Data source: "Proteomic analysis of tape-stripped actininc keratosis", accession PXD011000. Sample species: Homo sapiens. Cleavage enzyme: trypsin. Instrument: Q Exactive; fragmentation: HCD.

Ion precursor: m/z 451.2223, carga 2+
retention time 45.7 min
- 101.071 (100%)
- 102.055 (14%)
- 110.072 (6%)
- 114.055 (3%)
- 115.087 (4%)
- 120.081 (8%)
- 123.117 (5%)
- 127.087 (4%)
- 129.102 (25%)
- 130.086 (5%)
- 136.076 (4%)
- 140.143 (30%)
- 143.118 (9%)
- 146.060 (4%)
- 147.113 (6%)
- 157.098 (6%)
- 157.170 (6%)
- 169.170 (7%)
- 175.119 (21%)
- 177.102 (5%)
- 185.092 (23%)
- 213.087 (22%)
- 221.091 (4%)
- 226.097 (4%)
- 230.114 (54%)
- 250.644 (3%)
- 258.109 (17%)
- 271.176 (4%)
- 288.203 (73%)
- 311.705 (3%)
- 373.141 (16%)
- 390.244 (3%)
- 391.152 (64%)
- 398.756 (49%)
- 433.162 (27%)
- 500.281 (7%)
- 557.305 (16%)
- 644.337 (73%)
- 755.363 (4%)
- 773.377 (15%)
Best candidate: (cam)-AESGPDLR [probable]
Chemical formula: C36H60N12O15
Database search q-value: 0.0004
From protein: Desmoplakin (DSP, P15924)
Location: 20-27
Species: Homo sapiens
Order not shown by the fragments: P5-D6
Annotation: 101.071 (a1+) | 644.337 (y6+) | 288.203 (y2+) | 230.114 (a2+) | 185.092 (PD-CO internal) | 213.087 (PD internal) | 175.119 (y1+) | 258.109 (b2+) | 557.305 (y5+) | 773.377 (y7+) | 102.055 (immonium E) | 500.281 (y4+) | 271.176 (y2-NH3+) | 755.363 (y7-H2O+) | 250.644 (y4++)